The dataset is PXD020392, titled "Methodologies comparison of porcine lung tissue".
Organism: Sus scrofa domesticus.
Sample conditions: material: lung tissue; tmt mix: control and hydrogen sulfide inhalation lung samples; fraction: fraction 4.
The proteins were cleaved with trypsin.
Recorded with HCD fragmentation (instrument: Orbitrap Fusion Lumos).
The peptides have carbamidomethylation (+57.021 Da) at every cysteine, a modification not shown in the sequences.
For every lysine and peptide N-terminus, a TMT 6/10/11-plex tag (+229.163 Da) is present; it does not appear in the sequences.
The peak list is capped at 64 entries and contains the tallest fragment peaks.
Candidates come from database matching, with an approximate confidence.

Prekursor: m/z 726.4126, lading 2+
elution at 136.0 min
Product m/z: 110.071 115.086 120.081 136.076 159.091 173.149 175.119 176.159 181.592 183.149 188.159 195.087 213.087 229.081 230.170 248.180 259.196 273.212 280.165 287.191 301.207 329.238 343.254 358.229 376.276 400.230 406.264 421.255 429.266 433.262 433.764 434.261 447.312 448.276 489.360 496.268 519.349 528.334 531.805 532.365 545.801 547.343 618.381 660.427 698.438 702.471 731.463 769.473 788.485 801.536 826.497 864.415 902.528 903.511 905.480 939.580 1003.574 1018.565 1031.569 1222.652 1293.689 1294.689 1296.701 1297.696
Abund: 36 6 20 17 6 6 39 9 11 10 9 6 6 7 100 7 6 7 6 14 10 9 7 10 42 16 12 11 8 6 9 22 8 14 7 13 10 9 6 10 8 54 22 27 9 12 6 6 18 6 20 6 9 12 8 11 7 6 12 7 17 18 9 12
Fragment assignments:
mz,ion
175.119,y1 +R
421.255,y3 +FV
905.480,y7
1018.565,y8 +L
287.191,b1 +G
434.261,b2 +F
547.343,b3 +L
660.427,b4 +L
788.485,b5 +Q
902.528,b6 +N
1031.569,b7 +E
259.196,a1
406.264,a2
519.349,a3
1003.574,a7
120.081,immonium F
230.170,whole tag
Peptide call: GFLLQNEFVR
Certainty: 0.99
Modifications: only the fixed ones
Explained intensity: 42%
Backbone bonds with an ion: 8 of 9
Precursor neutral mass: 1450.811 Da
Residues the ladder does not order: F8-V9